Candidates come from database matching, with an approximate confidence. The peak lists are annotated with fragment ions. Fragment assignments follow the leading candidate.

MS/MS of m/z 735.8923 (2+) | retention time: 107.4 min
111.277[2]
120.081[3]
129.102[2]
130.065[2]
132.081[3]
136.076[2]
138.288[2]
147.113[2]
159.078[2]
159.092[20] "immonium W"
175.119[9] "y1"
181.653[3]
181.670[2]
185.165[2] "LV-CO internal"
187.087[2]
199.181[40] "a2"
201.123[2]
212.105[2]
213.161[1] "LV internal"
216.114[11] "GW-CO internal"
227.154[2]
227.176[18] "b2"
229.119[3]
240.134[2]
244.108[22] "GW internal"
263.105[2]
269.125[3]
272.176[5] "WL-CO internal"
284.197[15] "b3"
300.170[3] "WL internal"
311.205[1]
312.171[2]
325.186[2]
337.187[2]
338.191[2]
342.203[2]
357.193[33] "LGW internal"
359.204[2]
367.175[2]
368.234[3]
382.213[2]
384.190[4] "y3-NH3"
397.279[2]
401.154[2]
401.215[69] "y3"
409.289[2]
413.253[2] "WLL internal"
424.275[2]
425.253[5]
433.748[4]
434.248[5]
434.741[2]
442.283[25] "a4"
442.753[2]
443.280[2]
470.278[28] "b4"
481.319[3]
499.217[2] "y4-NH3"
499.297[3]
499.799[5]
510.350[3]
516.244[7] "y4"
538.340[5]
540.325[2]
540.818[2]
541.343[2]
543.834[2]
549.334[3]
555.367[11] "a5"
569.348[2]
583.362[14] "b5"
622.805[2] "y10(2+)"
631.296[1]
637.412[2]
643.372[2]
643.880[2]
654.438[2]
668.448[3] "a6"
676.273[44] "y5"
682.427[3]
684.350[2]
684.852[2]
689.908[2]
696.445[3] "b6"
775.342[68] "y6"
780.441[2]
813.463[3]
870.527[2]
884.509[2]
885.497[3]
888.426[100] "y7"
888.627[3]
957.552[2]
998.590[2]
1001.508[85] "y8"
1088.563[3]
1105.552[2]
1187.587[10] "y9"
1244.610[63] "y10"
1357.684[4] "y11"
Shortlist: {"LLGWLLVC[Carbamidomethyl]DPER": "99%"}
Modified residues: carbamidomethylation on C8 | Molecular formula: C67H107N17O18S | Calculated mass: 1469.7701 Da | Precursor mass error: -0.0 ppm | Backbone bonds with an ion: 10 of 11 | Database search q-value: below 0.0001 | From protein: HTH-type transcriptional regulator MmpR5 (mmpR5, I6Y8F7) | Organism: Mycobacterium tuberculosis | Precursor neutral mass: 1469.770 Da

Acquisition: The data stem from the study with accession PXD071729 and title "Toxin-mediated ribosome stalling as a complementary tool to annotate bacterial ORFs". Sample from Mycobacterium tuberculosis H37Rv. The enzyme used for digestion was trypsin. Which instrument? Orbitrap Eclipse.